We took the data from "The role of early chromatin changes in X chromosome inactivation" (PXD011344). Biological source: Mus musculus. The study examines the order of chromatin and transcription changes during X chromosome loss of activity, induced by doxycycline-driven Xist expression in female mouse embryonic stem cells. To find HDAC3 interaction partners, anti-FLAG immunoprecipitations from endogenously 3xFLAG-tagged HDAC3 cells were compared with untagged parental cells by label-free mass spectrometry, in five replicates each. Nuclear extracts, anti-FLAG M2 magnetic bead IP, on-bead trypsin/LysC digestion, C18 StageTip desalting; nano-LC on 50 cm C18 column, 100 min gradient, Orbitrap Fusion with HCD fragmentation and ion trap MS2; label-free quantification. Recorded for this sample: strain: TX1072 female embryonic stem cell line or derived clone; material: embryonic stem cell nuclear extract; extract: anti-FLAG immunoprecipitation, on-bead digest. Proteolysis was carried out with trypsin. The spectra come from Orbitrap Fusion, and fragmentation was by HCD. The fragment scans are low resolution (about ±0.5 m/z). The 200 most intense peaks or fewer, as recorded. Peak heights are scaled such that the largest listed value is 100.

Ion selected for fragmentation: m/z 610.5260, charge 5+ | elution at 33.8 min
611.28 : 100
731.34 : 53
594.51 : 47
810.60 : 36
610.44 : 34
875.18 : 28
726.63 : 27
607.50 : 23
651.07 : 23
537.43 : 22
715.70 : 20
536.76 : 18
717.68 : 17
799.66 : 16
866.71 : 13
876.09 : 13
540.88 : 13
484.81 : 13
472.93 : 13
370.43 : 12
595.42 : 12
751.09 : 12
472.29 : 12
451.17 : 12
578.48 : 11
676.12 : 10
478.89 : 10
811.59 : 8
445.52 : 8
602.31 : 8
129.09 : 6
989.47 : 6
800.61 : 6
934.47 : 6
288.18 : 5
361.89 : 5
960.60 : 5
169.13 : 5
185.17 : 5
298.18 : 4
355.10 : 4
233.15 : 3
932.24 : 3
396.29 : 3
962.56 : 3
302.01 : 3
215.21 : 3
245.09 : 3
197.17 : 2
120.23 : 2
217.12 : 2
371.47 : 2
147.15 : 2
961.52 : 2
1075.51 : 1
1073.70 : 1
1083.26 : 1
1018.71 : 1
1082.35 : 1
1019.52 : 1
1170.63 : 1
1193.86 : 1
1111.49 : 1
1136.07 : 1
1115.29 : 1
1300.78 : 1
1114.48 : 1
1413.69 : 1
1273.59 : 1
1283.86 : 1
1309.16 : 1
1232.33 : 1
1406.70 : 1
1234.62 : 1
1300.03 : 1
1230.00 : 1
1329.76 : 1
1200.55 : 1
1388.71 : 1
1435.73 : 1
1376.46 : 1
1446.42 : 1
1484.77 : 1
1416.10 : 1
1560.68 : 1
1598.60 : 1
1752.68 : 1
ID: KNVRDEAGRPVQTPAEIDEGFPLTRPR
Certainty: 0.90
Could also be: none
Mods: none; Calculated mass: 3047.5901 Da; Intensity explained: 43%; Bond coverage: 9 of 26; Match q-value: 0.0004; Protein: LOC72520 protein (LOC72520, Q811J2); Location: 340-366; Taxon: Mus musculus; Neutral mass: 3047.594 Da; Residues the ladder does not order: K1-Q12, G20-F21, P22-R27
Identified fragments:
| m/z | ion |
|---|---|
| 120.23 | F immonium |
| 215.21 | a2 |
| 298.18 | b5-H2O++ |
| 370.43 | y6++ |
| 472.29 | y8++ |
| 484.81 | b13+++ |
| 536.76 | y9++ |
| 540.88 | b15+++ |
| 594.51 | y10++ |
| 651.07 | y11++ |
| 676.12 | b12++ |
| 715.70 | y12++ or b20-H2O+++ |
| 717.68 | b13-H2O++ |
| 726.63 | b13++ |
| 751.09 | y13++ |
| 799.66 | y14++ |
| 810.60 | b15++ |
| 875.18 | b16++ |
| 989.47 | b18++ |